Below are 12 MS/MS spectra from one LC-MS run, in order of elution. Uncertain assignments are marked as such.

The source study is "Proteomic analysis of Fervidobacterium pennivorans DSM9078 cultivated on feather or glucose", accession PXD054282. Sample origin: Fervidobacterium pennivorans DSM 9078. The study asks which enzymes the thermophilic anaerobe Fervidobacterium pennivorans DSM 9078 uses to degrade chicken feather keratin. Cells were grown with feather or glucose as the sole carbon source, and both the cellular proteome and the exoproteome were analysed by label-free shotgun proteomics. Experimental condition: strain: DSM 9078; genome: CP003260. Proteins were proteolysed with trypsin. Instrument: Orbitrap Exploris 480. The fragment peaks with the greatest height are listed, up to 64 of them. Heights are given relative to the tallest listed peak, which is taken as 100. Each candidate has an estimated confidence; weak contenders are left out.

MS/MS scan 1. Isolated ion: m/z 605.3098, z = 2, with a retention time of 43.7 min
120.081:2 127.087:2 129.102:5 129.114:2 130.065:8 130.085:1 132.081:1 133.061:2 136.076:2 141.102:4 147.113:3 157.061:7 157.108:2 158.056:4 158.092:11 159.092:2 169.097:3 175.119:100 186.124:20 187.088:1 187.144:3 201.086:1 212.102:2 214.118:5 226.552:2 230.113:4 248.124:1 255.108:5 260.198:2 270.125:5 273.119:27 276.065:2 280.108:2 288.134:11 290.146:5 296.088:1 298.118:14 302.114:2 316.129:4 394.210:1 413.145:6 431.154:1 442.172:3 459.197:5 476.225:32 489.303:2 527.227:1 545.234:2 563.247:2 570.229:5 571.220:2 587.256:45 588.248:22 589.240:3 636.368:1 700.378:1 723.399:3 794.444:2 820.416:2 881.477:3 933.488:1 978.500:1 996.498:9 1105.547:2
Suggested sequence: NVDSASFTQIK
ID confidence: very likely, 90%
Alternative assignments: none in contention
Monoisotopic mass: 1208.6037 Da | Measured neutral mass: 1208.605 Da
Matched peaks: 120.081 is imm F | 129.102 is y1-H2O | 130.085 is y1-NH3 | 147.113 is y1 | 186.124 is a2 | 214.118 is b2 | 260.198 is y2 | 489.303 is y4 | 636.368 is y5 | 723.399 is y6 | 794.444 is y7 | 881.477 is y8 | 978.500 is y9-H2O | 996.498 is y9

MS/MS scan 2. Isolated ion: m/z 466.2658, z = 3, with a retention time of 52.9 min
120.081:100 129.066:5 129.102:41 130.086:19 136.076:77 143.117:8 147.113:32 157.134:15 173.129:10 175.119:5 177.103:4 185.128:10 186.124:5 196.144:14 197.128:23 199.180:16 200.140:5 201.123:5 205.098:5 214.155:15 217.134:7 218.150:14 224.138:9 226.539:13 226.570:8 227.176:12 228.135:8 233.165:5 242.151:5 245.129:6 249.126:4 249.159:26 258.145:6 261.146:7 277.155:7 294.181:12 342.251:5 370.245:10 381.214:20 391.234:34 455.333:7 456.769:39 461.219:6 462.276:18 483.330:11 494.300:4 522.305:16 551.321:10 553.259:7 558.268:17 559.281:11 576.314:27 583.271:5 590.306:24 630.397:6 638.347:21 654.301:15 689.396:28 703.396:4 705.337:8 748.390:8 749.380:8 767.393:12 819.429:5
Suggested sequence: GKAILFESGIYAK
ID confidence: near certain, 99%
Alternative assignments: none in contention
Monoisotopic mass: 1395.7762 Da | Measured neutral mass: 1395.776 Da
Matched peaks: 120.081 is b3-H2O 2+ | 129.102 is y1-H2O | 130.086 is y1-NH3 | 136.076 is imm Y | 147.113 is y1 | 186.124 is b2 | 200.140 is y2-H2O | 201.123 is y2-NH3 | 218.150 is y2 | 233.165 is b5-H2O 2+ | 258.145 is int(SGI) | 342.251 is a4 | 370.245 is b4 | 381.214 is y3 | 455.333 is a5 | 483.330 is b5 | 494.300 is y4 | 551.321 is y5 | 630.397 is b6 | 638.347 is y6 | 749.380 is y7-H2O | 767.393 is y7

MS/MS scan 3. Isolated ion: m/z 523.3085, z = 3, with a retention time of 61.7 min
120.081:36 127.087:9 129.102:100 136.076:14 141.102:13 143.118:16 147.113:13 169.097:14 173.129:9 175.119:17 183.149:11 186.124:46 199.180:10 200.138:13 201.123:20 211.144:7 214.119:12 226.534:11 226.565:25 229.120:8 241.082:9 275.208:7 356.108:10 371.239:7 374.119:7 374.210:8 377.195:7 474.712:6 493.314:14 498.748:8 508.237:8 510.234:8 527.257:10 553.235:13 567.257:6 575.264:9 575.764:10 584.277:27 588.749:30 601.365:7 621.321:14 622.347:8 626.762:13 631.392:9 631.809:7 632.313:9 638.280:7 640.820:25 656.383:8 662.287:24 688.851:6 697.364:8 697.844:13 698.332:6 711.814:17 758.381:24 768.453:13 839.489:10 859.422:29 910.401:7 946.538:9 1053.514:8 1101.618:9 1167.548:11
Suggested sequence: GAKPIYVAHFLPVR
ID confidence: near certain, 99%
Alternative assignments: none in contention
Monoisotopic mass: 1566.9035 Da | Measured neutral mass: 1566.904 Da
Matched peaks: 120.081 is b3-H2O 2+ | 136.076 is imm Y | 169.097 is b4-NH3 2+ | 175.119 is y1 | 186.124 is y3 2+ | 371.239 is y3 | 631.392 is y5 | 656.383 is y11 2+ | 768.453 is y6 | 839.489 is y7 | 1101.618 is y9

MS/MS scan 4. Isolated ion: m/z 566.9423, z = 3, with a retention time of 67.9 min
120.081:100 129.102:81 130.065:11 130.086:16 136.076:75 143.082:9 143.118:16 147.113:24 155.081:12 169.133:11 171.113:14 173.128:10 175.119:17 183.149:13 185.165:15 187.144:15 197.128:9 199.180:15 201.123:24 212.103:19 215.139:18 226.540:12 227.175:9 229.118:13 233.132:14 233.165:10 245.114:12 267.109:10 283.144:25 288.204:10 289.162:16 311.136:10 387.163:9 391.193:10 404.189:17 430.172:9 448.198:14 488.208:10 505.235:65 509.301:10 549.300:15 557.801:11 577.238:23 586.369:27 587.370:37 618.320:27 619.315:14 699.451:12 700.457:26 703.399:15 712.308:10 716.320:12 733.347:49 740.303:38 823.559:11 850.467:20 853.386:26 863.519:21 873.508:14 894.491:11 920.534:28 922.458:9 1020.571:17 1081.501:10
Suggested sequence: FYHEYILDITDRN
ID confidence: near certain, 99%
Alternative assignments: none in contention
Monoisotopic mass: 1697.8049 Da | Measured neutral mass: 1697.805 Da
Matched peaks: 120.081 is imm F | 136.076 is imm Y | 187.144 is int(IT-CO) | 197.128 is int(IT-H2O) | 199.180 is int(IL-CO) | 201.123 is int(LD-CO) | 215.139 is int(IT) | 227.175 is int(IL) | 229.118 is int(LD) | 267.109 is int(HE) | 283.144 is a2 | 289.162 is y2 | 311.136 is b2 | 387.163 is y3-NH3 | 404.189 is y3 | 430.172 is int(YHE) | 448.198 is b3 | 488.208 is y4-NH3 | 505.235 is y4 | 577.238 is b4 | 618.320 is y5 | 712.308 is a5 | 716.320 is y6-NH3 | 733.347 is y6 | 740.303 is b5 | 853.386 is b6 | 1081.501 is b8

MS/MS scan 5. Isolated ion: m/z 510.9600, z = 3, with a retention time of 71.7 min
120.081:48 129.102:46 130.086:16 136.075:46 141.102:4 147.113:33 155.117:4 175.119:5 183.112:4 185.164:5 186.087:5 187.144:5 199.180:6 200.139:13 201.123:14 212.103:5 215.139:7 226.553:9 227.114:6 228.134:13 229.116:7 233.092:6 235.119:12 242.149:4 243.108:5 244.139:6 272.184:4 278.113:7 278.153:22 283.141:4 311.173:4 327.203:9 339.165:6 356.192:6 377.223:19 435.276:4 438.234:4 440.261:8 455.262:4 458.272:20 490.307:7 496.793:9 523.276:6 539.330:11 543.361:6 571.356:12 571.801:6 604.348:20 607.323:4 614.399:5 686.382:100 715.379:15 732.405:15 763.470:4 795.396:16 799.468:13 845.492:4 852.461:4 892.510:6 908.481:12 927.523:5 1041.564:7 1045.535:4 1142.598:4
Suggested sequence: SRITLDLQNIVMK
ID confidence: near certain, 99%
Alternative assignments: none in contention
Monoisotopic mass: 1529.8599 Da | Measured neutral mass: 1529.858 Da
Matched peaks: 129.102 is y1-H2O | 130.086 is y1-NH3 | 147.113 is y1 | 187.144 is int(IT-CO) | 200.139 is int(NI-CO) | 201.123 is int(LD-CO) | 215.139 is int(IT) | 227.114 is b2-NH3 | 228.134 is int(NI) | 229.116 is int(LD) | 242.149 is int(LQ) | 243.108 is int(QN) | 244.139 is b2 | 278.153 is y2 | 327.203 is int(NIV) | 356.192 is int(LQN) | 377.223 is y3 | 440.261 is b4-H2O | 455.262 is b8-H2O 2+ | 458.272 is b4 | 490.307 is y4 | 543.361 is a5 | 571.356 is b5 | 604.348 is y5 | 686.382 is b6 | 715.379 is y6-NH3 | 732.405 is y6 | 799.468 is b7 | 845.492 is y7 | 927.523 is b8 | 1041.564 is b9

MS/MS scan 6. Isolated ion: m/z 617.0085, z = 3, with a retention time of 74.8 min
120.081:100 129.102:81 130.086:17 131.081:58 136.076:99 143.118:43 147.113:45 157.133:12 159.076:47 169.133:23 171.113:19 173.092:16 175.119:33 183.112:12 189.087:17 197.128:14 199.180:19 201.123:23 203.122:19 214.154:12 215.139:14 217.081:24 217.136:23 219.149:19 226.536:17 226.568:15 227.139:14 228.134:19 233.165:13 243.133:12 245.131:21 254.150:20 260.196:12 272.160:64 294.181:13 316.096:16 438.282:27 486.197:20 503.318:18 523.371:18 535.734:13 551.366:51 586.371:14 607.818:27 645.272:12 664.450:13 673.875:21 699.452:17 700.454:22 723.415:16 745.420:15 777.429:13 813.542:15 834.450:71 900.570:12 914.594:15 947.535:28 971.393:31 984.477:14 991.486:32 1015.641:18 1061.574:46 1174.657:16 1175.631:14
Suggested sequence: SALMVTALNLGGMNVTKK at M+1
ID confidence: near certain, 99%
Alternative assignments: none in contention
Monoisotopic mass: 1847.0009 Da | Measured neutral mass: 1848.004 Da (M+1 peak)
Matched peaks: 129.102 is y1-H2O | 130.086 is y1-NH3 | 131.081 is a2 | 147.113 is y1 | 159.076 is b2 | 228.134 is int(LGG) | 254.150 is b3-H2O | 272.160 is b3 | 673.875 is y13 2+ | 723.415 is y14 2+ | 777.429 is y7 | 834.450 is y8 | 947.535 is y9 | 1061.574 is y10 | 1174.657 is y11

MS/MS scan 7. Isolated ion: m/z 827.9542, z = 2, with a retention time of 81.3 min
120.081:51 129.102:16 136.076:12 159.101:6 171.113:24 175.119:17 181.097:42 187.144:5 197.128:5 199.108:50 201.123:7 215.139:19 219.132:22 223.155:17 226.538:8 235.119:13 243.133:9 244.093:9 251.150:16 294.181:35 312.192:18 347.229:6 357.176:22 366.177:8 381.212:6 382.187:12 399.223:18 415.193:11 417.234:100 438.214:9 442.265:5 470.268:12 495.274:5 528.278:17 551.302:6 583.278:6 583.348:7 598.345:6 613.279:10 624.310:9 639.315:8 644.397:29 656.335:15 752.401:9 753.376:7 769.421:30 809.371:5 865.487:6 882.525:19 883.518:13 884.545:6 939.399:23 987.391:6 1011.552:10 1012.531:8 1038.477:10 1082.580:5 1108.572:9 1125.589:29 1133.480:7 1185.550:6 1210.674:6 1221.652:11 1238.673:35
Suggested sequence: GNKDIQIIENIPTLS
ID confidence: near certain, 99%
Alternative assignments: none in contention
Monoisotopic mass: 1653.8938 Da | Measured neutral mass: 1653.894 Da
Matched peaks: 201.123 is y2-H2O | 219.132 is y2 | 294.181 is int(IPT-H2O) | 312.192 is int(IPT) | 357.176 is int(DIQ) | 399.223 is y4-H2O | 415.193 is b4 | 417.234 is y4 | 528.278 is b5 | 639.315 is b6-NH3 | 656.335 is b6 | 769.421 is b7 | 1011.552 is b9 | 1108.572 is b10-NH3 | 1125.589 is b10 | 1210.674 is a11 | 1221.652 is b11-NH3 | 1238.673 is b11

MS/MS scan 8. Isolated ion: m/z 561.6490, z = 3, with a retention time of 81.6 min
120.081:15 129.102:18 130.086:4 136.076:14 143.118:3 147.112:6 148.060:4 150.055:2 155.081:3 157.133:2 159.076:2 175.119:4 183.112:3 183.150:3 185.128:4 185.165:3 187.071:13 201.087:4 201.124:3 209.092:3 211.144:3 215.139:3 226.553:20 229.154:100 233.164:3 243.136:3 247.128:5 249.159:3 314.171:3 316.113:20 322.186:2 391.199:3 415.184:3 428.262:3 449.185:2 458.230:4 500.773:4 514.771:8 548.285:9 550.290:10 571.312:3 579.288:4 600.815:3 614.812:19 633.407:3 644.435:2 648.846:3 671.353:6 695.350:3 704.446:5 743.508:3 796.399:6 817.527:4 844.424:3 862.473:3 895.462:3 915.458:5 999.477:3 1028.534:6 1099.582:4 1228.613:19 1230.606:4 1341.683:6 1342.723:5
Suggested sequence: LARLIAERSTC(cam)VHR at M+1
ID confidence: toss-up, 55%
Alternative assignments: none in contention
Measured neutral mass: 1681.925 Da (M+1 peak)
Matched peaks: 157.133 is a2 | 175.119 is y1 | 185.128 is b2 | 458.230 is y7 2+ | 614.812 is y10 2+ | 671.353 is y11 2+ | 915.458 is y7 | 1228.613 is y10 | 1341.683 is y11

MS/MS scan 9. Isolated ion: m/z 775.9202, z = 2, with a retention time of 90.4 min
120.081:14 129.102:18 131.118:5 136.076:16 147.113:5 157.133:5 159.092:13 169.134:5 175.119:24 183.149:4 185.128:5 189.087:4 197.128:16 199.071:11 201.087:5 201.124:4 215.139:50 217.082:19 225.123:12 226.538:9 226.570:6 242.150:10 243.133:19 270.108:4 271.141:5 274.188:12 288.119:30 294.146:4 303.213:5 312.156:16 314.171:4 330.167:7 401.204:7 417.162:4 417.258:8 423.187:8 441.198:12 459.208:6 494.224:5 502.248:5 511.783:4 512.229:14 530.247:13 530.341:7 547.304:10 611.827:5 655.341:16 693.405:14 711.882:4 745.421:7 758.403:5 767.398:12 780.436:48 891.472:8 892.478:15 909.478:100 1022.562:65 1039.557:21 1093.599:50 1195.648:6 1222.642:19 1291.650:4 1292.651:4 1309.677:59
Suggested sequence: IQNGVFFAALTDVR
ID confidence: near certain, 99%
Alternative assignments: none in contention
Monoisotopic mass: 1549.8253 Da | Measured neutral mass: 1549.826 Da
Matched peaks: 120.081 is imm F | 175.119 is y1 | 225.123 is b2-NH3 | 242.150 is b2 | 271.141 is int(NGV) | 274.188 is y2 | 312.156 is int(LTD-H2O) | 330.167 is int(LTD) | 401.204 is int(ALTD) | 745.421 is y7 | 1039.557 is y9 | 1195.648 is y11 | 1292.651 is y12-NH3 | 1309.677 is y12

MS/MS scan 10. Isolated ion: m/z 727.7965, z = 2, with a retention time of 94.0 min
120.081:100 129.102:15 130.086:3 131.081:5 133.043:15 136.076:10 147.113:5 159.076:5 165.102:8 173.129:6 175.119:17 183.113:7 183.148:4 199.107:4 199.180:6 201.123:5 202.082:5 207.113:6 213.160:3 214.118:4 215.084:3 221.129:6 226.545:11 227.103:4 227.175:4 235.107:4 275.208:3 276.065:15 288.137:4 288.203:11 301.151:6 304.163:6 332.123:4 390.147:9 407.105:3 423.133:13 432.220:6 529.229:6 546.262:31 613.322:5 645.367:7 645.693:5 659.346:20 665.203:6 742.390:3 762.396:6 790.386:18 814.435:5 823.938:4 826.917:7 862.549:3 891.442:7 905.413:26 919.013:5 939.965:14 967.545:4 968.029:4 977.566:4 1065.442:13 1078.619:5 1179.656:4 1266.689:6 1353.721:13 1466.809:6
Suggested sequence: C(pyrocam)VFC(cam)DMINQER
ID confidence: likely, 70%
Alternative assignments: none in contention
Measured neutral mass: 1453.578 Da
Matched peaks: 120.081 is imm F | 133.043 is imm C(cam) | 175.119 is y1 | 215.084 is a2 | 276.065 is int(C(cam)D) | 304.163 is y2 | 390.147 is b3 | 407.105 is int(C(cam)DM) | 423.133 is int(FC(cam)D) | 432.220 is y3 | 546.262 is y4 | 659.346 is y5 | 665.203 is b5 | 790.386 is y6 | 905.413 is y7 | 1065.442 is y8

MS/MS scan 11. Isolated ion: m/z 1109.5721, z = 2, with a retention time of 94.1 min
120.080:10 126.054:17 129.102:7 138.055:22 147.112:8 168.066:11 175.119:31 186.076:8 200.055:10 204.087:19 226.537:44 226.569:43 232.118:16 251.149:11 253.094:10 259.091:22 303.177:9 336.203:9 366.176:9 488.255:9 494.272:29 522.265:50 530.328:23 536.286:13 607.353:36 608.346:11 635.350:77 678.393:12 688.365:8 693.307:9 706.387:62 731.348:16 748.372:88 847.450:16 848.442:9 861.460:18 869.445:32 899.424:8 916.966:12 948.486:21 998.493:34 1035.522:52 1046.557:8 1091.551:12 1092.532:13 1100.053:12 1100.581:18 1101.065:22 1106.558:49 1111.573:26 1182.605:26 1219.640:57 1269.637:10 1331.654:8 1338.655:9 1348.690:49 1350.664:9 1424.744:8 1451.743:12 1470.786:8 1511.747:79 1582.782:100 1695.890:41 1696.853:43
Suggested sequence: VGLDHLAYELASSLPYGQQR at M+1
ID confidence: near certain, 99%
Alternative assignments: none in contention
Monoisotopic mass: 2216.1226 Da | Measured neutral mass: 2217.130 Da (M+1 peak)
Matched peaks: 129.102 is a2 | 175.119 is y1 | 251.149 is int(HL) | 253.094 is int(DH) | 303.177 is y2 | 366.176 is int(LDH) | 488.255 is y4 | 494.272 is a5 | 522.265 is b5 | 607.353 is a6 | 635.350 is b6 | 678.393 is a7 | 706.387 is b7 | 731.348 is y6-NH3 | 748.372 is y6 | 848.442 is y15 2+ | 861.460 is y7 | 869.445 is b8 | 916.966 is y16 2+ | 948.486 is y8 | 998.493 is b9 | 1035.522 is y9 | 1100.053 is precursor-H2O 2+ | 1106.558 is y10 | 1111.573 is b10 | 1182.605 is b11 | 1219.640 is y11 | 1269.637 is b12 | 1331.654 is y12-NH3 | 1338.655 is b13-H2O | 1348.690 is y12 | 1451.743 is b14-H2O | 1511.747 is y13 | 1582.782 is y14

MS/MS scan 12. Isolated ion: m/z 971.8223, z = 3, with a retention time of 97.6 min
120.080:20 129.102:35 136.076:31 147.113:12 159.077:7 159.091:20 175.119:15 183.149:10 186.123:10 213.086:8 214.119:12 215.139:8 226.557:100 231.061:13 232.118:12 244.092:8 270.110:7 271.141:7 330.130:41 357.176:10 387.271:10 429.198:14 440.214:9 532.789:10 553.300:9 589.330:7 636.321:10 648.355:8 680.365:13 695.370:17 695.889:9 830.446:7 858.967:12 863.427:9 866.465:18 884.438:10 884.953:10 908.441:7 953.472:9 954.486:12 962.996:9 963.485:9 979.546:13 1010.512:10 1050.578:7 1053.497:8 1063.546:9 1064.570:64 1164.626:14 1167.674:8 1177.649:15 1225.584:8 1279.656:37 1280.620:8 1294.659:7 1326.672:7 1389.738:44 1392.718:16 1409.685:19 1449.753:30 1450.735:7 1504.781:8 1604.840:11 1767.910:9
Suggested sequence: DDVVFTLNEIYTNPDIPSSYKDVIR
ID confidence: very likely, 90%
Alternative assignments: none in contention
Monoisotopic mass: 2912.4444 Da | Measured neutral mass: 2912.445 Da
Matched peaks: 120.080 is imm F | 136.076 is imm Y | 175.119 is y1 | 231.061 is b2 | 330.130 is b3 | 357.176 is int(LNE) | 387.271 is y3 | 429.198 is b4 | 440.214 is int(NPDI) | 532.789 is y9 2+ | 589.330 is y10 2+ | 695.370 is y12 2+ | 884.438 is y15 2+ | 1064.570 is y9 | 1177.649 is y10 | 1389.738 is y12 | 1604.840 is y14 | 1767.910 is y15